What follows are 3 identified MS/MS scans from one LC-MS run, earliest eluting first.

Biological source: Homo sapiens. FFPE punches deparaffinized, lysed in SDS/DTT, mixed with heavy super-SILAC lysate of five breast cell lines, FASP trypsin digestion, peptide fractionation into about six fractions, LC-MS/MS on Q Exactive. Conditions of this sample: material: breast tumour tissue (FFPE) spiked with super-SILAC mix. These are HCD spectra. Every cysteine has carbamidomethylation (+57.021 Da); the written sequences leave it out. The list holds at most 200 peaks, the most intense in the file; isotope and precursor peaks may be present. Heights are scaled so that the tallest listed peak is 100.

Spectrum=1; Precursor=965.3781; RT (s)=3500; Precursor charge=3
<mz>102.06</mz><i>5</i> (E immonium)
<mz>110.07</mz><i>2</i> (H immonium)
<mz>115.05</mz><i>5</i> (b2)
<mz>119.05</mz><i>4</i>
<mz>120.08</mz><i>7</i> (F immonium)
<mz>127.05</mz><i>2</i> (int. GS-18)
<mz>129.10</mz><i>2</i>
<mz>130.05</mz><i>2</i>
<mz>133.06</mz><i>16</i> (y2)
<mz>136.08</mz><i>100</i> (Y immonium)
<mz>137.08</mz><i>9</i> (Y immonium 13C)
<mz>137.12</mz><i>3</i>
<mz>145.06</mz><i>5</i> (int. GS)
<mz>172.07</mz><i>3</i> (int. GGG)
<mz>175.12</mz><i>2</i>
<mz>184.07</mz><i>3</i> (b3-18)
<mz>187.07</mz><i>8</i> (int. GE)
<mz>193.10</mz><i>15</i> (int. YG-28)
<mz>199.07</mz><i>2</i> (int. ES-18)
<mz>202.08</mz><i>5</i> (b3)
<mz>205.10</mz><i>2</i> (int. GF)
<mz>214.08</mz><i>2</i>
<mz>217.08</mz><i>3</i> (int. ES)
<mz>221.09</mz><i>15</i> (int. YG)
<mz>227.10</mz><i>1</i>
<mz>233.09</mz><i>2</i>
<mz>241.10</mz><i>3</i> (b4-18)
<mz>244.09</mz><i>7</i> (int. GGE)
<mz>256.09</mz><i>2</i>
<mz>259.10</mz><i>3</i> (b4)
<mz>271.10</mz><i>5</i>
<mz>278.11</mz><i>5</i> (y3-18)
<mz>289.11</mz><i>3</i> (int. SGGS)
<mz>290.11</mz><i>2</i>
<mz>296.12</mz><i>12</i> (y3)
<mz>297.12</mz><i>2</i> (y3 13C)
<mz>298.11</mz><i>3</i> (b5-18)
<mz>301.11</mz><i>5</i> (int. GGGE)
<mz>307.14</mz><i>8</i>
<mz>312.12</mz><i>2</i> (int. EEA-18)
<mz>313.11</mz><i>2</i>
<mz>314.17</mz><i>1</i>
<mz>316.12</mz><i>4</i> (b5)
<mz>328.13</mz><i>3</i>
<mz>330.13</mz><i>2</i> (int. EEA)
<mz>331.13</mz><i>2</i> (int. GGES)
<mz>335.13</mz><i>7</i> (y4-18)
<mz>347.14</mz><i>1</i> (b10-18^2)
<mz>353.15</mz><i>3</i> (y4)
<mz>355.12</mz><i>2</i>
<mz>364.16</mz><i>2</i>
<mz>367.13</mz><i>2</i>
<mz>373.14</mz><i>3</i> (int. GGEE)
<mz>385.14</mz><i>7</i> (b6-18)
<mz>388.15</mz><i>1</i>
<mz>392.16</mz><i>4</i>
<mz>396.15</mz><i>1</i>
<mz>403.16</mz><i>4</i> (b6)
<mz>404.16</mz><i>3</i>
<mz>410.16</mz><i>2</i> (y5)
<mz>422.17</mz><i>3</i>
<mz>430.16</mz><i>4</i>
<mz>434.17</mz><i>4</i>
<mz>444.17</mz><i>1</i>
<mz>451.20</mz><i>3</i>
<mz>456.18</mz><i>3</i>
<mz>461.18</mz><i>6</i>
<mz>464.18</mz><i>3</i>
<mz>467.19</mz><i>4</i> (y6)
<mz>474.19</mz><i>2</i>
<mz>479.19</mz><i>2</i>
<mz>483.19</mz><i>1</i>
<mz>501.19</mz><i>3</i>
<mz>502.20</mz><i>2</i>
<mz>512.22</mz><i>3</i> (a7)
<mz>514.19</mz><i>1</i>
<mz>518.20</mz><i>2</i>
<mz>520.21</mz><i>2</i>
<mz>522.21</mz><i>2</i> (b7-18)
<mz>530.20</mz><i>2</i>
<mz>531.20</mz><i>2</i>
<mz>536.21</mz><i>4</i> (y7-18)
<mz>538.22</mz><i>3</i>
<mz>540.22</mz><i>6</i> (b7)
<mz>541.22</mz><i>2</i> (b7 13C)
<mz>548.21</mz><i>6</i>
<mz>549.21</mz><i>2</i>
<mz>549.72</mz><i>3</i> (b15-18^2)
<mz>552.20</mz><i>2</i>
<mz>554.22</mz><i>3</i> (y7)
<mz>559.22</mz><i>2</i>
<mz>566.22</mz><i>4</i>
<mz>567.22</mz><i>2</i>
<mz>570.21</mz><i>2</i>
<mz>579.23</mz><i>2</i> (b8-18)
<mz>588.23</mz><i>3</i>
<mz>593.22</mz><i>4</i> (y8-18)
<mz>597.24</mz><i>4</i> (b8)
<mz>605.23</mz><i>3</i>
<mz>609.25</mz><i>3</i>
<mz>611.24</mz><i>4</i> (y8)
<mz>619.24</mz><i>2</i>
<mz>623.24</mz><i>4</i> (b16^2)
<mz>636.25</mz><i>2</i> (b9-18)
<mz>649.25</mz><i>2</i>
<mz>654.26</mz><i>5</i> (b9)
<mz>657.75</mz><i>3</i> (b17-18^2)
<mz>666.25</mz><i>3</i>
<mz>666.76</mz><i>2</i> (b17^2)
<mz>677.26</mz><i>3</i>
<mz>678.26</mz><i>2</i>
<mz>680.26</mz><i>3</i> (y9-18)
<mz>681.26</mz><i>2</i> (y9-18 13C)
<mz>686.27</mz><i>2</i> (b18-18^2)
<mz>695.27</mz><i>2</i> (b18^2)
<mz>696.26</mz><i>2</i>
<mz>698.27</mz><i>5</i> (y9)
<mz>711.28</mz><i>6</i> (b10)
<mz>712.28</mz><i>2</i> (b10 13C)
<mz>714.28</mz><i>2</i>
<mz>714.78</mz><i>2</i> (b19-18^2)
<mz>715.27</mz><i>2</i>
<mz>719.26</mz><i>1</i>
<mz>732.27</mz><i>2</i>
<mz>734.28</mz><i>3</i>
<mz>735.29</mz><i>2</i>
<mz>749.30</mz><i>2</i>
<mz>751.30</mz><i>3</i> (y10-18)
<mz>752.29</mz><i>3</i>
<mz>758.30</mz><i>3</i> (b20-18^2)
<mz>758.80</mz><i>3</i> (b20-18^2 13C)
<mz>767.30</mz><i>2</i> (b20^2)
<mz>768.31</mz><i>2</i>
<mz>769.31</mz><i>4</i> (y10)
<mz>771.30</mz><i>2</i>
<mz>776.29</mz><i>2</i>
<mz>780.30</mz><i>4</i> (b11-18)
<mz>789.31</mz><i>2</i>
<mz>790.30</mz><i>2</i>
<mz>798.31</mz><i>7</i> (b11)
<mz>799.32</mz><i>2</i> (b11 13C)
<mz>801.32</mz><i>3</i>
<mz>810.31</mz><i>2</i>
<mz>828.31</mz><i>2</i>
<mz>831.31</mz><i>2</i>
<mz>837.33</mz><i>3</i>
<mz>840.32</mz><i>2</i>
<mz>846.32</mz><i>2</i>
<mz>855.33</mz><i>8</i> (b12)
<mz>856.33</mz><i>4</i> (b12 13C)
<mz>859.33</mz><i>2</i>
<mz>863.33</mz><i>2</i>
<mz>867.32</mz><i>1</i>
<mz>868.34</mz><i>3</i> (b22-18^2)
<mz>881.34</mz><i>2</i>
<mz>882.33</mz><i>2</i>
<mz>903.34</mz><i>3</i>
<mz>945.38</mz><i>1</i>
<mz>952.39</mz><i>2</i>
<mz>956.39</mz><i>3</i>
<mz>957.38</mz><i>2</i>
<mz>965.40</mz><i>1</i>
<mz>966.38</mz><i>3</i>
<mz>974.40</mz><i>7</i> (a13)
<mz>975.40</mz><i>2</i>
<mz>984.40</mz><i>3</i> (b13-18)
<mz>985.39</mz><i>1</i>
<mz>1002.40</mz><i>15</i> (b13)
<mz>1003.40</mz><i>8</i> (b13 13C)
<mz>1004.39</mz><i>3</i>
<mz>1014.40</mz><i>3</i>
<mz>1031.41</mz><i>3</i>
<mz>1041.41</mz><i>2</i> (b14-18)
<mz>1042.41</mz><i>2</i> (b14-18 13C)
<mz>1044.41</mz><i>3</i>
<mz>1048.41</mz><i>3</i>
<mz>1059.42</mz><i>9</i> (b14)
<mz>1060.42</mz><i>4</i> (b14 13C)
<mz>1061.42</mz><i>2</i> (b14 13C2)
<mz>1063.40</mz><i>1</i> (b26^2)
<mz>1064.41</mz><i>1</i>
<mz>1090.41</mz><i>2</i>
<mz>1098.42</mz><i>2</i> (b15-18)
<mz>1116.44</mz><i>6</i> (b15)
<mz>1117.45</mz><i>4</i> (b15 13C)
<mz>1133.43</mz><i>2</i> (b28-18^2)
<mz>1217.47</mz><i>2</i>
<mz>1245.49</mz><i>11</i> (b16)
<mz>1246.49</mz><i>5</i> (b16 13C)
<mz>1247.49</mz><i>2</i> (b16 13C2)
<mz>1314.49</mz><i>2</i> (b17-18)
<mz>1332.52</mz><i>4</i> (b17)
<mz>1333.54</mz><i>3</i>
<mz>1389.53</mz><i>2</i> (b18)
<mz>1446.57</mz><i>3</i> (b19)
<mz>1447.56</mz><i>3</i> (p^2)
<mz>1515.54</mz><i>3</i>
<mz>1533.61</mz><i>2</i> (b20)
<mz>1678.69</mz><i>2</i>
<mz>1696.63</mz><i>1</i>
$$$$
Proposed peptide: GGSGGSHGGGSGFGGESGGSYGGGEEASGSGGGYGG
Assignment confidence: 99%
Backbone bonds with an ion: 28 of 35

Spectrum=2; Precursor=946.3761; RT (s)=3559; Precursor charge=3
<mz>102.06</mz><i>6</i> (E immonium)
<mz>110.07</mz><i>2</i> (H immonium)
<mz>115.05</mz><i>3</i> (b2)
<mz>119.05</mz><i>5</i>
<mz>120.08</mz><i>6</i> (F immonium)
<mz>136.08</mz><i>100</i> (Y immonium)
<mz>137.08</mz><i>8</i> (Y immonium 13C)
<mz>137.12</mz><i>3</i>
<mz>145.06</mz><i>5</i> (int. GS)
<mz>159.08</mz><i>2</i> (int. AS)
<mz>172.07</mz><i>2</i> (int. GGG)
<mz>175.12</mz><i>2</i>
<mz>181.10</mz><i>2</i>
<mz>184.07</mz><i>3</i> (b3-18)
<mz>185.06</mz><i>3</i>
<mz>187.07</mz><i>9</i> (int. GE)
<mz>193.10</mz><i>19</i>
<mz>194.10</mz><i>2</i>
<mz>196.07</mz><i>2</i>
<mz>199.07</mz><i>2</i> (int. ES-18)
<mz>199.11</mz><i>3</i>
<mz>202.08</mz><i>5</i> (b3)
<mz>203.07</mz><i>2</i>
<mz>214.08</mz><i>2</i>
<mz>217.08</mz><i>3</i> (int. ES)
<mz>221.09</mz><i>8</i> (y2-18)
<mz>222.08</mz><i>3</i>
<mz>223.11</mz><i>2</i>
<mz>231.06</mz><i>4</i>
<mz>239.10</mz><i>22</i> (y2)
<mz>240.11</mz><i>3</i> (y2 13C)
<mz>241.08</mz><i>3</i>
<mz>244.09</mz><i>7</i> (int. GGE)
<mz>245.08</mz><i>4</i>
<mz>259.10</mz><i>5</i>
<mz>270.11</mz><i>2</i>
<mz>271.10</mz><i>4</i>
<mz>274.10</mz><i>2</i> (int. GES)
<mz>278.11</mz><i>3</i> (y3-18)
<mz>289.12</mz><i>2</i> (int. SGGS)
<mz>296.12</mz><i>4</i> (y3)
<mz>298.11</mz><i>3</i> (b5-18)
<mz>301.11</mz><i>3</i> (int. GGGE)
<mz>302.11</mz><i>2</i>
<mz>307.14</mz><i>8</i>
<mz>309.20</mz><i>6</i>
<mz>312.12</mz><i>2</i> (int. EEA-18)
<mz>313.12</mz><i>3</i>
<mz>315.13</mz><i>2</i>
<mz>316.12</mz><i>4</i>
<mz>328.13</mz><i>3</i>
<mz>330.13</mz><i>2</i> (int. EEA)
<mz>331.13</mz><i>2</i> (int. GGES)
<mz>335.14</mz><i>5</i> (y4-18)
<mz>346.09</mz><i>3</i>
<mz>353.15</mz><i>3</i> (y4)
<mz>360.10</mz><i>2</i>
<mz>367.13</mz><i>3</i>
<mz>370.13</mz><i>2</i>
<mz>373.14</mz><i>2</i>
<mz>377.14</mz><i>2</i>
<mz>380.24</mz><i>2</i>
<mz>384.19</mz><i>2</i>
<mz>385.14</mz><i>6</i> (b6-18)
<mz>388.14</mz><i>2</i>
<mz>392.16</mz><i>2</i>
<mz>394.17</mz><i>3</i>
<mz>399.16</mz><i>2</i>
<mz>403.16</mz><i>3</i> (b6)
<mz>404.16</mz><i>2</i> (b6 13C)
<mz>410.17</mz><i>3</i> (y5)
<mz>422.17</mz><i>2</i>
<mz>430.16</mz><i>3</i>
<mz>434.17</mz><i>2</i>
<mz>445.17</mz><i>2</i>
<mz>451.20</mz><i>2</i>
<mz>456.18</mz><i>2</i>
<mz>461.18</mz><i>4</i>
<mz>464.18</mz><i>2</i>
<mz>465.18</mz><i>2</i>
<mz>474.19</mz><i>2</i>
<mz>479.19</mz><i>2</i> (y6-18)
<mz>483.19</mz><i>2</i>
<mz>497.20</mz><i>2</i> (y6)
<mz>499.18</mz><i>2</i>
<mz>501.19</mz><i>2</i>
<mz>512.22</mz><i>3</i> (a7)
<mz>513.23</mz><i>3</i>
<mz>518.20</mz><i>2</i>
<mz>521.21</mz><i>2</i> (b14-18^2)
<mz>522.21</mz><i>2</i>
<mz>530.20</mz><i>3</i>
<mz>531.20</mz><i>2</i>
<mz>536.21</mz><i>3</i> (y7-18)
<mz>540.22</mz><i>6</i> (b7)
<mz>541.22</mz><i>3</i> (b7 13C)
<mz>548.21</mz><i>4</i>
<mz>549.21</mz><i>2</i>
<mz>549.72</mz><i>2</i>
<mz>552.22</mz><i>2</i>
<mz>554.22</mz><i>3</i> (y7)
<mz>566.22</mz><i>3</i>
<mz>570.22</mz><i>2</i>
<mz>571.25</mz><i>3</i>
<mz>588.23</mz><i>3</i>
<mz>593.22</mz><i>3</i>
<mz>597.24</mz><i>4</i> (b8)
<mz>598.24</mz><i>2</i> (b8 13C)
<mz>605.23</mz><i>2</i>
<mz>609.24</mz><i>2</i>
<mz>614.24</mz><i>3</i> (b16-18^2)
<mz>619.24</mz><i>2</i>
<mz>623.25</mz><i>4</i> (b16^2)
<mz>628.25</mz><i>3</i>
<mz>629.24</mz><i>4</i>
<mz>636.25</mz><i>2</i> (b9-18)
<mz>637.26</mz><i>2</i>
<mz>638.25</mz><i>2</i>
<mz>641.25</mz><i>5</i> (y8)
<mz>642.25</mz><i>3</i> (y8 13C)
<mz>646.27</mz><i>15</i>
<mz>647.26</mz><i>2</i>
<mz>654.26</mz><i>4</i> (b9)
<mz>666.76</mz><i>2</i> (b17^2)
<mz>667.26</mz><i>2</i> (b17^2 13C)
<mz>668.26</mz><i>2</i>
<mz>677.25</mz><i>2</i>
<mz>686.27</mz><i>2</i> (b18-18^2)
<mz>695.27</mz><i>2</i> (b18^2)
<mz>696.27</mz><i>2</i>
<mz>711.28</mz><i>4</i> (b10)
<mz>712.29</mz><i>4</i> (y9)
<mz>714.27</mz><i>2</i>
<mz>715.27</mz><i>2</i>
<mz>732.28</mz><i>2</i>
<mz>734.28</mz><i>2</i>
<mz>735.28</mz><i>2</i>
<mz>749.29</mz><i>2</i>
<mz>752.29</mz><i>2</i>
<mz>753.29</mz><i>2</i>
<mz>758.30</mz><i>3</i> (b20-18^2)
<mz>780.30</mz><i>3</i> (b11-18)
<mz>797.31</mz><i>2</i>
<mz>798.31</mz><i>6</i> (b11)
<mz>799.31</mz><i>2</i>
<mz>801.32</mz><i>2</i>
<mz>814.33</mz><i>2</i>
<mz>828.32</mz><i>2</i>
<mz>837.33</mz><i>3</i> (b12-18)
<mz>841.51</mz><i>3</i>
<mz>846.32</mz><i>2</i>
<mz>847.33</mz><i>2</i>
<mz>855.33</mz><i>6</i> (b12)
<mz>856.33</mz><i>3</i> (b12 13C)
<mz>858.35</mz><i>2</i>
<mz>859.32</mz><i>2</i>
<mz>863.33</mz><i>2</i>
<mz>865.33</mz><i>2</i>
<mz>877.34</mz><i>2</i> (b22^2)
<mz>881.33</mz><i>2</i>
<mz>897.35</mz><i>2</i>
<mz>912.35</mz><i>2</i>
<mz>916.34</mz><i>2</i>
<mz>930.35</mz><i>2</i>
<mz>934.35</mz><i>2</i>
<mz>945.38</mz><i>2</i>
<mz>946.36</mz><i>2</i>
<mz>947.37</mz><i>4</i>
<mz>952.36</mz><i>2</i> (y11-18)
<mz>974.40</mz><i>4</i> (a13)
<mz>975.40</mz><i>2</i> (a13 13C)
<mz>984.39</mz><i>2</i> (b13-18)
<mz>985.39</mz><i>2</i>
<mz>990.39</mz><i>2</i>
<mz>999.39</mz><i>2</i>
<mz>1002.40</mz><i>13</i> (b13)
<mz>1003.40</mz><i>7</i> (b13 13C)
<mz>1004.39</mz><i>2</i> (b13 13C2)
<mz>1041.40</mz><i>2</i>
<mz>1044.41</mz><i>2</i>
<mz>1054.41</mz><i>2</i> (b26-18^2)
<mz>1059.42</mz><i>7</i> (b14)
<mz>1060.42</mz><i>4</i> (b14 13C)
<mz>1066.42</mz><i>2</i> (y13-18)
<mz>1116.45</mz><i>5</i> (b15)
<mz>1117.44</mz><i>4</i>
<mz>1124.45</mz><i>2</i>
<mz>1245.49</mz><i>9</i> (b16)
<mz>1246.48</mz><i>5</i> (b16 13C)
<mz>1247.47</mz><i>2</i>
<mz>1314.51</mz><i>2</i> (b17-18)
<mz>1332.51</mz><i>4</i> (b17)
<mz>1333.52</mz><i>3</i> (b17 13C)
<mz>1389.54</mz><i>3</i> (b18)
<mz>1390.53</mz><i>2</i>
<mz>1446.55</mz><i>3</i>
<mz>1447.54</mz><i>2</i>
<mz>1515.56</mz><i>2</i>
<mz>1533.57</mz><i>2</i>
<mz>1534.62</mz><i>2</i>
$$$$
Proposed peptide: GGSGGSHGGGSGFGGESGGSYGGGEEASGSGGGYG
Assignment confidence: 99%
Backbone bonds with an ion: 24 of 34

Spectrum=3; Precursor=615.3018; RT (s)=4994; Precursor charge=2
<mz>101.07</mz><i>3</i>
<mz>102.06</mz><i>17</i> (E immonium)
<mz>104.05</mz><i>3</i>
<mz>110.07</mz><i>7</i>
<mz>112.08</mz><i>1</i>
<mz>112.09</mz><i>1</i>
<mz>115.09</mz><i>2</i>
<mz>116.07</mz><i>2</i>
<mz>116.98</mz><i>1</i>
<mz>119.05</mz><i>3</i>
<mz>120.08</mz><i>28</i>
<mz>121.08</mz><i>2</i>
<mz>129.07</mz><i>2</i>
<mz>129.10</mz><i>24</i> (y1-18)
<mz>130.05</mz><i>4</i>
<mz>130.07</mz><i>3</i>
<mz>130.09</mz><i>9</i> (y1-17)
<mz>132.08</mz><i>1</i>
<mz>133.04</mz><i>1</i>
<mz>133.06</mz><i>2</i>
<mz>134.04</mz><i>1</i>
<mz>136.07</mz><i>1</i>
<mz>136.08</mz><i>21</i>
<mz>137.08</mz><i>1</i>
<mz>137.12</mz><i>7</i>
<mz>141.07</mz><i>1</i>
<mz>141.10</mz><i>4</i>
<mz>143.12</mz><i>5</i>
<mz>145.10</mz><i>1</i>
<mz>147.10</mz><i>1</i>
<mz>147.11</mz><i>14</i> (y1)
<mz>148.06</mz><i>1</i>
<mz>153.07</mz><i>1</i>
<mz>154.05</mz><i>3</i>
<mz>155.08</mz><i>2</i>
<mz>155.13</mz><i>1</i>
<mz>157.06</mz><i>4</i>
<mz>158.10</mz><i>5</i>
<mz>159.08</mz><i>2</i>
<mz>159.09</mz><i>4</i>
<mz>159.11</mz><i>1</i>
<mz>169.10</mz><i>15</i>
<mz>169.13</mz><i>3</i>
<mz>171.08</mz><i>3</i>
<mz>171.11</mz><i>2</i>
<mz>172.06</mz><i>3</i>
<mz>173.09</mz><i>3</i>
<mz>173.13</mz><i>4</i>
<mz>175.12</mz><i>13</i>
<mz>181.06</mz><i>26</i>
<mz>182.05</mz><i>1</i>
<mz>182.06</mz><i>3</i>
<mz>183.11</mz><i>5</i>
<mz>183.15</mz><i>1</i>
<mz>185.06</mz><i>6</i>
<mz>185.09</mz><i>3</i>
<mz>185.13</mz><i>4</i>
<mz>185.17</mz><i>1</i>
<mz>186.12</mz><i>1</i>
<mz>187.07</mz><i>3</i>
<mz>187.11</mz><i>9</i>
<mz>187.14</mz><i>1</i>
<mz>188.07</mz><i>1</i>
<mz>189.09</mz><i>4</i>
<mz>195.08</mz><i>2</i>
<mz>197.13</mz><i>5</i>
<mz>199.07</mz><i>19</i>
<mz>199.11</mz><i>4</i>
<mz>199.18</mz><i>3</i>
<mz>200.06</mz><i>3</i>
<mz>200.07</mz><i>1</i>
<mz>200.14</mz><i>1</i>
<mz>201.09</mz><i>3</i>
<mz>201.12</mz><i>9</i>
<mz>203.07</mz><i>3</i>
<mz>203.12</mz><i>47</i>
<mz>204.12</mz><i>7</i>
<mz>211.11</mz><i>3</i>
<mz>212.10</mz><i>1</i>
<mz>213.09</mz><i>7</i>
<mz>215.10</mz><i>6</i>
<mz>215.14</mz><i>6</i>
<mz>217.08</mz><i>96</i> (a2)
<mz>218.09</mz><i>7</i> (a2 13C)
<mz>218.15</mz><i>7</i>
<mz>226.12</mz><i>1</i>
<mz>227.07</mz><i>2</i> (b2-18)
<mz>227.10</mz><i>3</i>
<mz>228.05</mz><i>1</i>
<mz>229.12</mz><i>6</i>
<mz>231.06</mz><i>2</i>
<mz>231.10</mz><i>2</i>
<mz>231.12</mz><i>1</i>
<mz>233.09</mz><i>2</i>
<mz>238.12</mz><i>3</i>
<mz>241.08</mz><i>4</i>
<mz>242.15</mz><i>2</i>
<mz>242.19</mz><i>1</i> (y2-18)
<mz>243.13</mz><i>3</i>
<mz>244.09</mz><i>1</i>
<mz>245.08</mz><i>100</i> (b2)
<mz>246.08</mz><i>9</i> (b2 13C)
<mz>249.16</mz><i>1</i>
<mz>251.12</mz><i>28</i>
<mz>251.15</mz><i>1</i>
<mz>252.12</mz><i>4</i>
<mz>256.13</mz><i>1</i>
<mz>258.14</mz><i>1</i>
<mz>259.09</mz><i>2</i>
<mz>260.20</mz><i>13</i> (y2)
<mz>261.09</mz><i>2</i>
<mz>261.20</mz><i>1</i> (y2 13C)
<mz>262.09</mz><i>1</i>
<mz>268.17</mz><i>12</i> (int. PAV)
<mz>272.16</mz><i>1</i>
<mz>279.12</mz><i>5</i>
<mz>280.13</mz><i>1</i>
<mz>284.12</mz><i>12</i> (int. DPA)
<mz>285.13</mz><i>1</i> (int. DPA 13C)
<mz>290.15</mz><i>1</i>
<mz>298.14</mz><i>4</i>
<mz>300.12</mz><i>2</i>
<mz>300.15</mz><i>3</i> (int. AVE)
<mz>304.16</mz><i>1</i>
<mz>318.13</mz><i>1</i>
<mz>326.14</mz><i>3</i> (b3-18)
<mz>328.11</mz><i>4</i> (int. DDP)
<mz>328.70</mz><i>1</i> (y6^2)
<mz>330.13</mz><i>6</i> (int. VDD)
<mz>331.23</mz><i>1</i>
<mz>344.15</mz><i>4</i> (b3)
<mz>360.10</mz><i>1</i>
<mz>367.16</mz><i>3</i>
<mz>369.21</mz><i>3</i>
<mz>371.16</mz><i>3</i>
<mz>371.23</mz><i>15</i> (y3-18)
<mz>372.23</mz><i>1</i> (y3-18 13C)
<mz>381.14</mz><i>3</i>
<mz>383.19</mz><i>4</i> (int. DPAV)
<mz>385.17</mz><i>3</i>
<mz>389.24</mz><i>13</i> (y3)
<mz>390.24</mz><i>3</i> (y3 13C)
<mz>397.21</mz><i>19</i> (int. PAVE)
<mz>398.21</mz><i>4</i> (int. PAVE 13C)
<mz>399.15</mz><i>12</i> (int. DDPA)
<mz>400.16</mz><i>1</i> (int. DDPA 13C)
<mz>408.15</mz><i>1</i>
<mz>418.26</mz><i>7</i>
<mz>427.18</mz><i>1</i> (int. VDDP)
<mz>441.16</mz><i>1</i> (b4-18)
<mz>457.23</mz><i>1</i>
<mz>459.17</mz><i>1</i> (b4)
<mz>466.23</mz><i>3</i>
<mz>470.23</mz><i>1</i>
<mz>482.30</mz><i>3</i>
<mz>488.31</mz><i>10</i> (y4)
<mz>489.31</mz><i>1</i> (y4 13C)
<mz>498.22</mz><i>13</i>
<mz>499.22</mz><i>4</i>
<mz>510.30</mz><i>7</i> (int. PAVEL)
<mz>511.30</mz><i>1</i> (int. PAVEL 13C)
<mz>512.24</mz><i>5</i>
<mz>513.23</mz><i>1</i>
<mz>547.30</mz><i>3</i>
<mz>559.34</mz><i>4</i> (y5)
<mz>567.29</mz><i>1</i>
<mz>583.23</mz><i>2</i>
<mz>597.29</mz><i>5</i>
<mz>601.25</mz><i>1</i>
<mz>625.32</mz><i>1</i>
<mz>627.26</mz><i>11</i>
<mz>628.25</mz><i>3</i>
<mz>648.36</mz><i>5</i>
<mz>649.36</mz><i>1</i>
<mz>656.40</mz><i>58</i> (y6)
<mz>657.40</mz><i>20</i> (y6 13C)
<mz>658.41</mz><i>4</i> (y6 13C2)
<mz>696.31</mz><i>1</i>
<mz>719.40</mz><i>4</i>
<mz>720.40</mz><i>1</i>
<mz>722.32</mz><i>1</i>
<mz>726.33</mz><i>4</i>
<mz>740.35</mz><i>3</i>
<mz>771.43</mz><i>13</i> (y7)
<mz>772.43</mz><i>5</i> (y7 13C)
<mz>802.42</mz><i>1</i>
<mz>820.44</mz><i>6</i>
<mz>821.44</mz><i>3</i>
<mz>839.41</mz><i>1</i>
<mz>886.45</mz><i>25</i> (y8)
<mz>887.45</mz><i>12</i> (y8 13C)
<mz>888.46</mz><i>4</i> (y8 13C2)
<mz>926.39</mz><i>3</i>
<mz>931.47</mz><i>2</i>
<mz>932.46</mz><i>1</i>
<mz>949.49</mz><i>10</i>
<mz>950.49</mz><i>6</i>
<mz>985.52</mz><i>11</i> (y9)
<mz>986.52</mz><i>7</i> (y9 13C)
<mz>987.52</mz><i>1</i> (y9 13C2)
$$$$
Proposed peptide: DEVDDPAVELK
Assignment confidence: 99%
Backbone bonds with an ion: 9 of 10